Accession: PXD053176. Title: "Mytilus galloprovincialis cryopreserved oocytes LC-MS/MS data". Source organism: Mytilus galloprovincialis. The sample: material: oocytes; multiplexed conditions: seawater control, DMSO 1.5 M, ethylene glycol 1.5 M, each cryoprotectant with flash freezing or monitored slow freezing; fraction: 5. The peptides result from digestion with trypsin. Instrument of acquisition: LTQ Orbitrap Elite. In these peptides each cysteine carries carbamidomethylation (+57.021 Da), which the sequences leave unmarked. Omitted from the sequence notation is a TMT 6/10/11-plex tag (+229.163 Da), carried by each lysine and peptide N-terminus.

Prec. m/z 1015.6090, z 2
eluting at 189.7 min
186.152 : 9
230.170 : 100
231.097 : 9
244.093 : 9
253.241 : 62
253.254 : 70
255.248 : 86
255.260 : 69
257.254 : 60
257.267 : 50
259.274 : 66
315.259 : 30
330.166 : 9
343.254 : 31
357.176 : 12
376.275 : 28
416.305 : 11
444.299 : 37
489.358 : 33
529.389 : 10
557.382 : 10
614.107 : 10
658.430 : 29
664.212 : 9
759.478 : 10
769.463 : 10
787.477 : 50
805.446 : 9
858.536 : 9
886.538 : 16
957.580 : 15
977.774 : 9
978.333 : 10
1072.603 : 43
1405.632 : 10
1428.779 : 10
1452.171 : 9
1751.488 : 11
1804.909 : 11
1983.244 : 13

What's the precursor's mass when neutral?
The neutral mass is 2029.203 Da, from (m/z − 1.00728) × 2.

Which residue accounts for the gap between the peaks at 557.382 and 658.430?
The residue mass of threonine (T) is 101.048, which matches the gap of 101.048.

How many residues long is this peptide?
The peptide is 14 residues long.

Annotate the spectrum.
376.275 (y1 +K), 489.358 (y2 +L), 343.254 (b1 +L), 444.299 (b2 +T), 557.382 (b3 +L), 658.430 (b4 +T), 787.477 (b5 +E), 886.538 (b6 +V), 957.580 (b7 +A), 1072.603 (b8 +D), 1428.779 (b11 +LNE), 769.463 (b5-H2O), 315.259 (a1), 416.305 (a2), 529.389 (a3), 759.478 (a5), 330.166 (int. TEV), 357.176 (int. LNE), 230.170 (intact tag)

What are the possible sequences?
LTLTEVADLNELLK
Probability: 99%

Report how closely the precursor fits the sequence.
Error -2.1 ppm vs. calculated m/z 1015.6111.

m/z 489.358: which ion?
The annotation at m/z 489.358 is y2, which stands for the last 2 residues (LK), charge 1+.

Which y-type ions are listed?
y1 and y2.